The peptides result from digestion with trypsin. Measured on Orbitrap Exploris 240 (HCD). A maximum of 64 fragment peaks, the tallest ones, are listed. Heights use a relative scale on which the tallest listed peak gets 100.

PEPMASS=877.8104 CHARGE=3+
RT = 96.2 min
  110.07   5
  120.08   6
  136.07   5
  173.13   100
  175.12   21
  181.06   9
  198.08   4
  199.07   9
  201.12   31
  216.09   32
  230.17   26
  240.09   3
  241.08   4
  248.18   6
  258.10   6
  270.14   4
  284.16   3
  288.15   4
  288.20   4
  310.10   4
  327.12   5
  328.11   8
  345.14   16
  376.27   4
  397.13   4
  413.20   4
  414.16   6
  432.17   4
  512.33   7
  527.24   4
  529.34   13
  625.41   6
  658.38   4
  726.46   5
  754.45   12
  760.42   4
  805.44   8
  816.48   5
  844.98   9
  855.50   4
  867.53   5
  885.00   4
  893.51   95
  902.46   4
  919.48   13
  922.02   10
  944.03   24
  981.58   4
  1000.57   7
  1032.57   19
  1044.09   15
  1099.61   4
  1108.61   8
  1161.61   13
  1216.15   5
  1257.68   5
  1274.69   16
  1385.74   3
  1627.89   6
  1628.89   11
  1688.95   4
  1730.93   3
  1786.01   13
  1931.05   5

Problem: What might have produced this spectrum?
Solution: TVSQESLTPGK[TMT6plex]LEINFEQLLR
Reliability: confident, 99%

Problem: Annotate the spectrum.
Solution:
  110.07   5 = n/a
  120.08   6 = imm. F
  136.07   5 = n/a
  173.13   100 = a2
  175.12   21 = y1
  181.06   9 = n/a
  198.08   4 = internal SQ-H2O
  199.07   9 = n/a
  201.12   31 = b2
  216.09   32 = internal SQ
  230.17   26 = whole tag
  240.09   3 = internal QE-H2O
  241.08   4 = n/a
  248.18   6 = n/a
  258.10   6 = internal QE
  270.14   4 = b3-H2O
  284.16   3 = n/a
  288.15   4 = b3
  288.20   4 = y2
  310.10   4 = n/a
  327.12   5 = internal SQE-H2O
  328.11   8 = n/a
  345.14   16 = internal SQE
  376.27   4 = n/a
  397.13   4 = n/a
  413.20   4 = n/a
  414.16   6 = n/a
  432.17   4 = internal SQES
  512.33   7 = internal PGK[TMT6plex]
  527.24   4 = b5-H2O
  529.34   13 = y4
  625.41   6 = internal PGK[TMT6plex]L
  658.38   4 = y5
  726.46   5 = n/a
  754.45   12 = internal PGK[TMT6plex]LE
  760.42   4 = n/a
  805.44   8 = y6
  816.48   5 = y11++
  844.98   9 = y12++
  855.50   4 = n/a
  867.53   5 = internal PGK[TMT6plex]LEI
  885.00   4 = y13-NH3++
  893.51   95 = y13++
  902.46   4 = y7-NH3
  919.48   13 = y7
  922.02   10 = n/a
  944.03   24 = y14++
  981.58   4 = n/a
  1000.57   7 = y15++
  1032.57   19 = y8
  1044.09   15 = y16++
  1099.61   4 = y17-H2O++
  1108.61   8 = y17++
  1161.61   13 = y9
  1216.15   5 = y19++
  1257.68   5 = n/a
  1274.69   16 = y10
  1385.74   3 = n/a
  1627.89   6 = n/a
  1628.89   11 = n/a
  1688.95   4 = y12
  1730.93   3 = n/a
  1786.01   13 = y13
  1931.05   5 = n/a

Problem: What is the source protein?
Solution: Nexilin (Nexn, Q7TPW1), residues 294 to 314.

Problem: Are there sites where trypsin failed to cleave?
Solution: 1 altogether: after K11.

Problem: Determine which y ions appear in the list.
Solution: y1, y2, y4, y5, y6, y7, y8, y9, y10, y11, y12, y13, y14, y15, y16, y17 and y19.